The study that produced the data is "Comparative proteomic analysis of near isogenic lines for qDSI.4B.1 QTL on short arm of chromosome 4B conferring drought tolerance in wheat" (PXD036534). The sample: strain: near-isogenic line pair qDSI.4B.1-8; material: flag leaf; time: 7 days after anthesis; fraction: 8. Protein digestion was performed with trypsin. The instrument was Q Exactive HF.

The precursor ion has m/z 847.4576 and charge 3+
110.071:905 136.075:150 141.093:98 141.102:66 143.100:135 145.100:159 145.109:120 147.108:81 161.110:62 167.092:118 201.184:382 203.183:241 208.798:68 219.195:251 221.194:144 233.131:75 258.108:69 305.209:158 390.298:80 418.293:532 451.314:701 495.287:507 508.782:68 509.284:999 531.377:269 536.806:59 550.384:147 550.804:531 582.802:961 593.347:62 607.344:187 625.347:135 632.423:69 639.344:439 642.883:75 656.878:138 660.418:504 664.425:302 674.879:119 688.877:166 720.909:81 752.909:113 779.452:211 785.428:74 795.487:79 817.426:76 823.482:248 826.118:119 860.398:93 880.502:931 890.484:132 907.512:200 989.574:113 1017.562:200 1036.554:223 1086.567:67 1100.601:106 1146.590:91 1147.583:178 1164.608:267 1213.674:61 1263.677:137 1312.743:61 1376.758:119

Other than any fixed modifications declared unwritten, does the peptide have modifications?
Yes, list an iTRAQ 8-plex tag on the N-terminus, oxidation on M7 and an iTRAQ 8-plex tag on K16.

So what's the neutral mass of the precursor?
That works out to 2539.351 Da: (m/z − 1.00728) × 3.

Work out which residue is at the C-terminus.
Lysine (K).

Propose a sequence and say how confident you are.
(+304.21)-LLEYGHM(+15.99)LVQEQDNVK(+304.21) [99%]

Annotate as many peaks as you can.
451.314 [y1 +K(+304.21)], 550.384 [y2 +V], 664.425 [y3 +N], 779.452 [y4 +D], 907.512 [y5 +Q], 1036.554 [y6 +E], 1263.677 [y8 +VQ], 418.293 [b1 +(+304.21)-L], 531.377 [b2 +L], 660.418 [b3 +E], 823.482 [b4 +Y], 880.502 [b5 +G], 1017.562 [b6 +H], 509.284 [b6++], 1164.608 [b7 +M(+15.99)], 582.802 [b7++], 639.344 [b8++ +L], 1376.758 [b9 +V], 688.877 [b9++], 752.909 [b10++ +Q], 817.426 [b11++ +E], 890.484 [y5-NH3], 1147.583 [y7-NH3], 1100.601 [b7-CH4SO], 1146.590 [b7-H2O], 1213.674 [b8-CH4SO], 1312.743 [b9-CH4SO], 390.298 [a1], 632.423 [a3], 795.487 [a4], 826.118 [precursor-CH4SO+++], 258.108 [internal-QE], 110.071 [imm(H)], 136.075 [imm(Y)], 305.209 [whole tag]

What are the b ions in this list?
b1, b2, b3, b4, b5, b6, b7, b8, b9, b10 and b11.